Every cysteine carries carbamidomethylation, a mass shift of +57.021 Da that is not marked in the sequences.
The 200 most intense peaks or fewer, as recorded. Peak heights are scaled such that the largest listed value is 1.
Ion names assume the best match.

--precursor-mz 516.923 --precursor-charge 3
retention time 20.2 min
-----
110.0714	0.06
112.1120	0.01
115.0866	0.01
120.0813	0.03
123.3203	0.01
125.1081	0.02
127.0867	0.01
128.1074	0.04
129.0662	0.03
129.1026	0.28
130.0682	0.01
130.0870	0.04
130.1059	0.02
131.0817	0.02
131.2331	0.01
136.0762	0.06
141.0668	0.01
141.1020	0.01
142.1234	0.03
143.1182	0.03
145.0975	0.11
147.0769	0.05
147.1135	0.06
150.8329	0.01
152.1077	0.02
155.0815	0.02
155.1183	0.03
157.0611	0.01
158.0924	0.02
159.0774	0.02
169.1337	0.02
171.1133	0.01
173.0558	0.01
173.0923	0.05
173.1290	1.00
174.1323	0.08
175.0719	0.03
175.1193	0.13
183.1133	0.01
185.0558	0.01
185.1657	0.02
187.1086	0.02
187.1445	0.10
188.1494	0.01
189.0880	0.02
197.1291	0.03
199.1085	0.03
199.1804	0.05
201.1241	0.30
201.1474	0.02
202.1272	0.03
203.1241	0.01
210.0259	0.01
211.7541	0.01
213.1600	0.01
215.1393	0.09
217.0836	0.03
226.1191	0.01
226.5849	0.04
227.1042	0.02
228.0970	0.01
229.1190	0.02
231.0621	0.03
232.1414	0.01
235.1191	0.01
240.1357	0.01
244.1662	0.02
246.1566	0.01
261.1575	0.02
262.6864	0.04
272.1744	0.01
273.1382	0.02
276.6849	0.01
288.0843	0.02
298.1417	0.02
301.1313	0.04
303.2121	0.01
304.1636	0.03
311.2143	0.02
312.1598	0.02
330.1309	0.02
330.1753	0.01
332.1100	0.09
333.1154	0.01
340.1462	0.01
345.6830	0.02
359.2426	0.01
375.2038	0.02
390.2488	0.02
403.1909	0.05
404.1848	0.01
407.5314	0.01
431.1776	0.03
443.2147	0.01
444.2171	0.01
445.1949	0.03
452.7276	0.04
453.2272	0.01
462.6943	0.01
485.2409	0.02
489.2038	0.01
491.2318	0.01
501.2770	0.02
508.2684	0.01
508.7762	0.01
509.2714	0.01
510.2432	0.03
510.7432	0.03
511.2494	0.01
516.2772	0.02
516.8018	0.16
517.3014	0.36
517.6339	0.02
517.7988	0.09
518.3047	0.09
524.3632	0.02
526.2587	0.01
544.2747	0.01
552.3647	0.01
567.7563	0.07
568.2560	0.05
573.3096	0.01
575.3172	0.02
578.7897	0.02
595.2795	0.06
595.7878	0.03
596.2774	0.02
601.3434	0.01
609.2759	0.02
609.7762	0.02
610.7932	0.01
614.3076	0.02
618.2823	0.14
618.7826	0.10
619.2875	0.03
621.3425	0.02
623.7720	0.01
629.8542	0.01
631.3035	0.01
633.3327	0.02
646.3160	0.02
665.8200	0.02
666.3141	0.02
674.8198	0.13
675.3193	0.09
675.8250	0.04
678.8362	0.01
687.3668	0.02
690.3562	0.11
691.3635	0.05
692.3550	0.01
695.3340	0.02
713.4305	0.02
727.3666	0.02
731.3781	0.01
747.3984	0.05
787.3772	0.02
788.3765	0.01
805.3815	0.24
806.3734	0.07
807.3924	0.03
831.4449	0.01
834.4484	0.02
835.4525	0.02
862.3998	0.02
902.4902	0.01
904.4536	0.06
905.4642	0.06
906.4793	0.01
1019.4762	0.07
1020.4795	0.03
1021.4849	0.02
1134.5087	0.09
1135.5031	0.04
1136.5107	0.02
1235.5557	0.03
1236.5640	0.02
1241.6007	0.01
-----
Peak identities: 175.12: y1 +R | 303.21: y2 +K | 152.11: y2(2+) | 390.25: y3 +S | 633.33: y5 +DQ | 690.36: y6 +G | 345.68: y6(2+) | 805.38: y7 +D | 403.19: y7(2+) | 904.45: y8 +V | 452.73: y8(2+) | 1019.48: y9 +D | 510.24: y9(2+) | 1134.51: y10 +D | 567.76: y10(2+) | 1235.56: y11 +T | 618.28: y11(2+) | 674.82: y12(2+) +L | 201.12: b2 +TV | 158.09: y1-NH3 | 501.28: y4-NH3 | 787.38: y7-H2O | 444.22: y8-NH3(2+) | 609.28: y11-H2O(2+) | 609.78: y11-NH3(2+) | 665.82: y12-H2O(2+) | 666.31: y12-NH3(2+) | 183.11: b2-H2O | 173.13: a2 | 173.06: internal DG | 185.17: internal VL-CO | 187.14: internal LT-CO | 189.09: internal TD-CO | 197.13: internal LT-H2O | 213.16: internal VL | 215.14: internal LT | 217.08: internal TD | 231.06: internal DD | 288.08: internal DGD | 330.13: internal DDV | 332.11: internal TDD | 431.18: internal TDDV | 445.19: internal LTDD | 174.13: a2 13C | 188.15: internal LT-CO 13C | 202.13: b2 13C | 333.12: internal TDD 13C | 453.23: y8(2+) 13C | 510.74: y9(2+) 13C | 511.25: y9(2+) 13C2 | 568.26: y10(2+) 13C | 618.78: y11(2+) 13C | 619.29: y11(2+) 13C2 | 675.32: y12(2+) 13C | 675.83: y12(2+) 13C2 | 691.36: y6 13C | 788.38: y7-H2O 13C | 905.46: y8 13C | 1020.48: y9 13C | 1021.48: y9 13C2 | 1135.50: y10 13C | 1136.51: y10 13C2 | 1236.56: y11 13C
Shortlist:
* TVLTDDVDGDQSKR | 99%
Elemental formula: C62H105N19O27 | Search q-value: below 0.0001 | Measured neutral mass: 1547.747 Da | Order taken from the database: T1-V2, D10-Q11

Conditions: The origin of the sample is Arabidopsis thaliana. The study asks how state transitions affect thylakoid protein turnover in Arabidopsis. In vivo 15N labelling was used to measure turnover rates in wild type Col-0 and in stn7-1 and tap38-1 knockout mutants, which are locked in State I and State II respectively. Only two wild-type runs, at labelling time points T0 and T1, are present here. For digestion, trypsin was used. The peptide ions were fragmented by HCD; the mass spectrometer was Orbitrap Exploris 240.